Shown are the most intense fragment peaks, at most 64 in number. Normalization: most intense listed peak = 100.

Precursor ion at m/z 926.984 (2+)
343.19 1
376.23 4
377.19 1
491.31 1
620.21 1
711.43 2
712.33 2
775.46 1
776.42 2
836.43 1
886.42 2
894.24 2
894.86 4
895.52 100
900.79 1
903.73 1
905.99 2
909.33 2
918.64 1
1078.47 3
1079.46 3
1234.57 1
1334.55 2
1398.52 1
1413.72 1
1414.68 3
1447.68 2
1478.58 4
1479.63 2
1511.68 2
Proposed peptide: [TMT6plex]-ILGM[Oxidation]DELSEEDK[TMT6plex] (prob. 90%)
Mods: a TMT 6/10/11-plex tag on the N-terminus, oxidation on M4 and a TMT 6/10/11-plex tag on K12
Formula: C73[13C]8H135N15[15N]2O29S
Calculated mass: 1851.9541 Da
Intensity explained: 9%
Bonds covered: 5 of 11
Organism: Mus musculus
Residues whose order the peaks leave open: L2-D5, E6-L7, S8-E10
What each peak is:
mz,ion
376.23,y1 +K[TMT6plex]
491.31,y2 +D
836.43,y5 +SEE
1078.47,y7 +EL
343.19,b1 +[TMT6plex]-I
886.42,b6-H2O
377.19,y1 isotope

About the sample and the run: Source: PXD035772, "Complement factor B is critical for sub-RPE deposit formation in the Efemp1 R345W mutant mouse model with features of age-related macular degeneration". The material is from Mus musculus. The proteins were cleaved with trypsin. The spectra come from Orbitrap Fusion Lumos, and fragmentation was by CID. Expect fragment mass errors of up to 0.5 m/z.